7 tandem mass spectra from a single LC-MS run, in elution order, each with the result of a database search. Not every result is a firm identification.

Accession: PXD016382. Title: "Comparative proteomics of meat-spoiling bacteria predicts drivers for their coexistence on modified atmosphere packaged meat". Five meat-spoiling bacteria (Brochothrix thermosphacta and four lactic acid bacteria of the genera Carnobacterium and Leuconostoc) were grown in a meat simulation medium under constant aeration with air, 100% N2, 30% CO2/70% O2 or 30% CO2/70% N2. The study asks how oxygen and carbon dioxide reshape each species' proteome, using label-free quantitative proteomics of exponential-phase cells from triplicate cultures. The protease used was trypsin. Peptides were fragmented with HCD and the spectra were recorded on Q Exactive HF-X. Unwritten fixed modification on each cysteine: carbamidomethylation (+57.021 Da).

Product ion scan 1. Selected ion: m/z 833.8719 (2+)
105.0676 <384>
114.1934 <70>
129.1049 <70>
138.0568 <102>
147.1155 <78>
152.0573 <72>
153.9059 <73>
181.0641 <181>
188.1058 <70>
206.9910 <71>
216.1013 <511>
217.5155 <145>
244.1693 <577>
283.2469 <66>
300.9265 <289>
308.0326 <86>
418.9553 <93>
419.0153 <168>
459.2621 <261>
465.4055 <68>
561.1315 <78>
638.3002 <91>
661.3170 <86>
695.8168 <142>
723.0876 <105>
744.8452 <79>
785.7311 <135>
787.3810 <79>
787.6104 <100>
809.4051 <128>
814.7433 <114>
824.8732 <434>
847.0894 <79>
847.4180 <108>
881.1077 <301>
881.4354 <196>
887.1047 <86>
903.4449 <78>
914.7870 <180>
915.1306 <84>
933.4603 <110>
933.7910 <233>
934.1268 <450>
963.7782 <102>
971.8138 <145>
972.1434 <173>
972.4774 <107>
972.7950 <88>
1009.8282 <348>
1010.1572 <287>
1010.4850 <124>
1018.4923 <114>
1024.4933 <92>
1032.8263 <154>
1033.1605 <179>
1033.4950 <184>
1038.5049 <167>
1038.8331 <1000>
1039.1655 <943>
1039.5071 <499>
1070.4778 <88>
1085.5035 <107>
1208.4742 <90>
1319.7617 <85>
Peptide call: EFDEQN[+0.9840]NKSDSQPK
Confidence in the match: 0.50
Other contenders: EFDEQNN[+0.9840]KSDSQPK [0.45]
The site of the modification is ambiguous.
Protein: Stress response regulator gls24 homolog (CKN69_00100, A0A7Z8G6Y4)
Location: 134-147
Fragment assignments, assuming the first:
- 244.1693: y2
- 824.8732: prec-H2O 2+
- 459.2621: y4
- 695.8168: y12 2+
- 1018.4923: y9
- 638.3002: y11 2+
- 1208.4742: b10
- 661.3170: y6
- 147.1155: y1
- 129.1049: y1-H2O

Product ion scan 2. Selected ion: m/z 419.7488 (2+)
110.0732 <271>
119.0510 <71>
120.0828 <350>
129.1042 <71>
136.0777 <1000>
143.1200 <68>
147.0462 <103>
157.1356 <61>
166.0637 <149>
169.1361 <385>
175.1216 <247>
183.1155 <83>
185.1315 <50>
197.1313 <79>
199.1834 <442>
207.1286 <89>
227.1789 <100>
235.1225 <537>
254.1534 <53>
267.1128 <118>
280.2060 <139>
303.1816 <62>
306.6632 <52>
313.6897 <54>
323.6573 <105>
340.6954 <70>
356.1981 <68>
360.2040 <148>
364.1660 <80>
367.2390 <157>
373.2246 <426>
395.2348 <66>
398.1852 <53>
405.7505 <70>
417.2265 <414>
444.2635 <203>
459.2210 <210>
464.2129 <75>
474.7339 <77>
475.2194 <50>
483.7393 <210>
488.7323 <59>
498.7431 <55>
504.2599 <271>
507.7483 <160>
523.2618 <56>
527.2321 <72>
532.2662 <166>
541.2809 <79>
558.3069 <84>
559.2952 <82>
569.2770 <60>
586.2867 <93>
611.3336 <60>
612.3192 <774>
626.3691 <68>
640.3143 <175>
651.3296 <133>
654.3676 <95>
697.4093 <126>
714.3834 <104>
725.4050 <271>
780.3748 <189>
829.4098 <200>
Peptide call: IIAN[-17.0265]APTR
Confidence in the match: 0.65
Other contenders: none of these [0.35]
Fragment assignments:
- 612.3192: y6
- 199.1834: a2
- 373.2246: y3
- 725.4050: y7
- 175.1216: y1
- 444.2635: y4
- 367.2390: a4
- 280.2060: b3-H2O
- 227.1789: b2
- 541.2809: y5
- 356.1981: y3-NH3
- 395.2348: b4
- 306.6632: y6 2+

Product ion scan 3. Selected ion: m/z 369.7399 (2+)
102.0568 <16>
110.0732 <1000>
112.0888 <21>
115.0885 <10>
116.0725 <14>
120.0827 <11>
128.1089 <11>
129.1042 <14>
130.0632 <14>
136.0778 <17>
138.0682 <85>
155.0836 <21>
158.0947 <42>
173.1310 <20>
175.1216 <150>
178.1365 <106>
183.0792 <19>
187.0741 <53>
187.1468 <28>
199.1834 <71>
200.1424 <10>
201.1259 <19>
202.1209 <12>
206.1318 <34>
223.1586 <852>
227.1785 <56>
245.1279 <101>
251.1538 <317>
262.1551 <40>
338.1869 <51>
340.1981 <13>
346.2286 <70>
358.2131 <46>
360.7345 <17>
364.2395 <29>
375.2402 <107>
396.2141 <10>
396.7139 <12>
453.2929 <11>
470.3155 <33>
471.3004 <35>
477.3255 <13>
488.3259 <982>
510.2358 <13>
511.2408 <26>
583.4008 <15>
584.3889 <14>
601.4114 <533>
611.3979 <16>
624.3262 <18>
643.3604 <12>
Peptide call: unassigned

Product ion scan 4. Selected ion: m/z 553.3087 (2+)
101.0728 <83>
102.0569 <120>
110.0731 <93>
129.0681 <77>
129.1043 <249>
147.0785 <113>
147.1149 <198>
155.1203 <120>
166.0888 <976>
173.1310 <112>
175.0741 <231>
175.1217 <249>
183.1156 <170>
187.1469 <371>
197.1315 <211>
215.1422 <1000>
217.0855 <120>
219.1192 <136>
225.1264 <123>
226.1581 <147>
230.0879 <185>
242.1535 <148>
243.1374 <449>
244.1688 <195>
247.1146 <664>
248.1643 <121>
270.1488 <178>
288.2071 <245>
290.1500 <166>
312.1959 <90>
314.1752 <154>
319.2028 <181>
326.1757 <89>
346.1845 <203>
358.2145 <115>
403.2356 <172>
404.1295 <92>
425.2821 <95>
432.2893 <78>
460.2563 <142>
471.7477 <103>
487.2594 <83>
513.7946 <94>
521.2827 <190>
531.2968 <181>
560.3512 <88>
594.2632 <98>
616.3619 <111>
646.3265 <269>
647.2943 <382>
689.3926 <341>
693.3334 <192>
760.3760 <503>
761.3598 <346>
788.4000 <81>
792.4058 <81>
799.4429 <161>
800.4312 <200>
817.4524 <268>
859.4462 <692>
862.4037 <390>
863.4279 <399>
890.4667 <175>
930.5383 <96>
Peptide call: SSLQEQIATK selected as M+1
Confidence in the match: 0.90
Other contenders: none close
Protein: DNA primase (dnaG, A0A7Z8G463)
Location: 590-599
Fragment assignments:
- 689.3926: y6
- 817.4524: y7
- 129.1043: y1-H2O
- 175.0741: b2
- 800.4312: y7-NH3
- 147.1149: y1
- 319.2028: y3
- 270.1488: b3-H2O
- 799.4429: y7-H2O
- 248.1643: y2
- 102.0569: imm. E
- 147.0785: a2
- 930.5383: y8
- 560.3512: y5
- 101.0728: imm. Q
- 432.2893: y4

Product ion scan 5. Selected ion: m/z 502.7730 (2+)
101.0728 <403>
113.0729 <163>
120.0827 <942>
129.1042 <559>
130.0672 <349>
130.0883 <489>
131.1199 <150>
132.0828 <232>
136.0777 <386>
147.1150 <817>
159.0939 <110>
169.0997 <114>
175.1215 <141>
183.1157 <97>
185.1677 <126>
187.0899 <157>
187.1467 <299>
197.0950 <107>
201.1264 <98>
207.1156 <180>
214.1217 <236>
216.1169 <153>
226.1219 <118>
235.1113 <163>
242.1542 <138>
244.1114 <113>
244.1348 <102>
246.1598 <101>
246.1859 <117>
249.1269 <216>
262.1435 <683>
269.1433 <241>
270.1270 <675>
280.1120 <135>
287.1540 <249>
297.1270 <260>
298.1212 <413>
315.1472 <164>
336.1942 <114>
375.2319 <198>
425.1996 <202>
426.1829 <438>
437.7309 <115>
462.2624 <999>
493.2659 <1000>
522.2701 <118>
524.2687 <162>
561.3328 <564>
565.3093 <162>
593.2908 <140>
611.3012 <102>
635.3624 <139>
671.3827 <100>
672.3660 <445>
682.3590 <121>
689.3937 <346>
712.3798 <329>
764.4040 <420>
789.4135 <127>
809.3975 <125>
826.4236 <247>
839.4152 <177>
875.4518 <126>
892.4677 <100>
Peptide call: QWQVSLDK selected as M+1
Confidence in the match: 0.99
Other contenders: none close
Protein: Glycine--tRNA ligase beta subunit (glyS, A0AAW8RCC2)
Location: 234-241
Fragment assignments:
- 493.2659: prec-H2O 2+
- 462.2624: y4
- 147.1150: y1
- 262.1435: y2
- 561.3328: y5
- 129.1042: y1-H2O
- 130.0883: y1-NH3
- 672.3660: y6-NH3
- 426.1829: b3-NH3
- 298.1212: b2-NH3
- 101.0728: a1
- 689.3937: y6
- 287.1540: a2
- 425.1996: b3-H2O
- 375.2319: y3
- 839.4152: b7-H2O
- 315.1472: b2
- 524.2687: b4-H2O
- 336.1942: y6-H2O 2+
- 159.0939: imm. W
- 611.3012: b5-H2O
- 244.1348: y2-H2O
- 671.3827: y6-H2O
- 201.1264: internal-SL
- 183.1157: internal-SL-H2O

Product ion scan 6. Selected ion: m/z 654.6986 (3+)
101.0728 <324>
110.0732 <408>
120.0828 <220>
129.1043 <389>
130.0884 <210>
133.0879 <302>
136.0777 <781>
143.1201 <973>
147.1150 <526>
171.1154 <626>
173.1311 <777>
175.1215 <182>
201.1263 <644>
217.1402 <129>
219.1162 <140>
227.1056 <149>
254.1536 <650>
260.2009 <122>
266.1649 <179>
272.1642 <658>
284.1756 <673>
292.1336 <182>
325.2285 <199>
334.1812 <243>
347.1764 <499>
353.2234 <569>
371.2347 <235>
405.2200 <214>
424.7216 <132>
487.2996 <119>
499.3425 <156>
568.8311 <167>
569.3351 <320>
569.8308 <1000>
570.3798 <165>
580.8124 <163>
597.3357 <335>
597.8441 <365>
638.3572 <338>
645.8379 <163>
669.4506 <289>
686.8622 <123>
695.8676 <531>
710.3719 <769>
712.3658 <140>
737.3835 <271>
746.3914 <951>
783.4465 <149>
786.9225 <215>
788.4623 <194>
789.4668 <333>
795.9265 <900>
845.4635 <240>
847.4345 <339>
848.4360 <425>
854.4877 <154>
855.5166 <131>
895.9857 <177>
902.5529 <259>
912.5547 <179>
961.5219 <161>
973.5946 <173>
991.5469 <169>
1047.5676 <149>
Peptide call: GITVVTN[+0.9840]GVQHASLLADHK selected as M+1
Confidence in the match: 0.90
Other contenders: none close
Protein: DeoR/GlpR family DNA-binding transcription regulator (CKN69_07605, A0A2R7ZZK6)
Location: 115-133
Fragment assignments:
- 143.1201: a2
- 746.3914: y14 2+
- 795.9265: y15 2+
- 173.1311: internal-TV-CO
- 284.1756: y2
- 272.1642: b3
- 254.1536: b3-H2O
- 201.1263: internal-TV
- 171.1154: b2
- 353.2234: b4-H2O
- 695.8676: y13 2+
- 147.1150: y1
- 110.0732: imm. H
- 129.1043: y1-H2O
- 638.3572: y12 2+
- 101.0728: imm. Q
- 737.3835: y14-H2O 2+
- 845.4635: y16 2+
- 371.2347: b4
- 786.9225: y15-H2O 2+
- 130.0884: y1-NH3
- 266.1649: y2-H2O
- 895.9857: y17 2+
- 991.5469: y9
- 580.8124: b12-H2O 2+
- 854.4877: y8
- 783.4465: y7
- 686.8622: y13-H2O 2+

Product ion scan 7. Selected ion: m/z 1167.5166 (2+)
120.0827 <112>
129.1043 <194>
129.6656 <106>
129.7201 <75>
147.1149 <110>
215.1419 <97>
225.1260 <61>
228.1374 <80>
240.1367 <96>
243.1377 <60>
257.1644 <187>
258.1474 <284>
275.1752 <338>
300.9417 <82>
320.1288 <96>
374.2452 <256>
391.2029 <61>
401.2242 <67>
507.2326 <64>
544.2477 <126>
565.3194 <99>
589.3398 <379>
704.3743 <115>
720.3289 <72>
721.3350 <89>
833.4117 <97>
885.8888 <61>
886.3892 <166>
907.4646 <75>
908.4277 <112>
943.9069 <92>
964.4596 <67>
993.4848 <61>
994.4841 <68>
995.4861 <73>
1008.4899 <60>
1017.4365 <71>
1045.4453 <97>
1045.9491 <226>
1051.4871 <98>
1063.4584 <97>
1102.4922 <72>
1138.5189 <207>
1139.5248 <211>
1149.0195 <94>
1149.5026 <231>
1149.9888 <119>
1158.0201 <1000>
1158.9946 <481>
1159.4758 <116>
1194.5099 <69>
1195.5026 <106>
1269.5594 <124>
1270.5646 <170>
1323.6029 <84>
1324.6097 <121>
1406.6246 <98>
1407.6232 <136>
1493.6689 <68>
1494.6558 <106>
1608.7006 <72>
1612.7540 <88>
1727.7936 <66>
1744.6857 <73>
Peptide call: ELGFDYNSHMSSMEDSQVQK selected as M+2
Confidence in the match: 0.90
Other contenders: ELGFDYN[+0.9840]SHMSSMEDSQVQK selected as M+1 [0.10]
A deamidated peptide is hard to tell from a heavier isotope of the unmodified one.
Protein: Translation initiation factor IF-2 (infB, A0A5F0MBC6)
Location: 26-45
Fragment assignments, assuming the first:
- 589.3398: y5
- 275.1752: y2
- 258.1474: y2-NH3
- 374.2452: y3
- 1045.9491: y18 2+ 13C
- 1139.5248: y10 13C
- 1138.5189: y10
- 129.1043: y1-H2O
- 257.1644: y2-H2O
- 1270.5646: y11 13C
- 886.3892: y15 2+ 13C
- 1407.6232: y12 13C
- 544.2477: b5-H2O
- 1269.5594: y11
- 704.3743: y6
- 120.0827: imm. F
- 147.1149: y1
- 1406.6246: y12
- 1051.4871: y9
- 215.1419: a2
- 833.4117: y7
- 1063.4584: b9
- 1045.4453: y18 2+
- 320.1288: internal-GFD
- 1194.5099: b10
- 1493.6689: y13
- 964.4596: y8
- 885.8888: y15 2+
- 225.1260: b2-H2O
- 243.1377: b2